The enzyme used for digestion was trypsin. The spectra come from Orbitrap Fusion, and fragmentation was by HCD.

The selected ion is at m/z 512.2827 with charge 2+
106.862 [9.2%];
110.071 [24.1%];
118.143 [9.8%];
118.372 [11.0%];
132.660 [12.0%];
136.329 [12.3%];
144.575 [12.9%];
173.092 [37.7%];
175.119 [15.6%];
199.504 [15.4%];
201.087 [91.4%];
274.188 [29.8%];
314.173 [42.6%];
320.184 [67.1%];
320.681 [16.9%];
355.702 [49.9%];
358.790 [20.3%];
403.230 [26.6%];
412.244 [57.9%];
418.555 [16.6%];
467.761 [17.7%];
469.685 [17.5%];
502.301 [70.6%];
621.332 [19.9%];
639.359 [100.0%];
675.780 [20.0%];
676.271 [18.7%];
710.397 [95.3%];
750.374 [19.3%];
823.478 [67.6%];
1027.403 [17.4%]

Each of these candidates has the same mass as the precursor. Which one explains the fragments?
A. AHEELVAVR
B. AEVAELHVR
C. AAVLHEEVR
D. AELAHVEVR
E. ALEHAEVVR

Answer D: AELAHVEVR. Ion types: b and y; matched: 3 for A, 6 for B, 5 for C, 14 for D and 7 for E.

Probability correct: 99%
Peak assignments: 639.36 = y5+; 710.40 = y6+; 201.09 = b2+; 502.30 = y4+; 823.48 = y7+; 320.18 = y5++; 412.24 = y7++; 355.70 = y6++; 314.17 = b3+; 173.09 = a2+; 274.19 = y2+; 403.23 = y3+; 110.07 = H immonium; 621.33 = b6+; 750.37 = b7+; 467.76 = y8-H2O++; 175.12 = y1+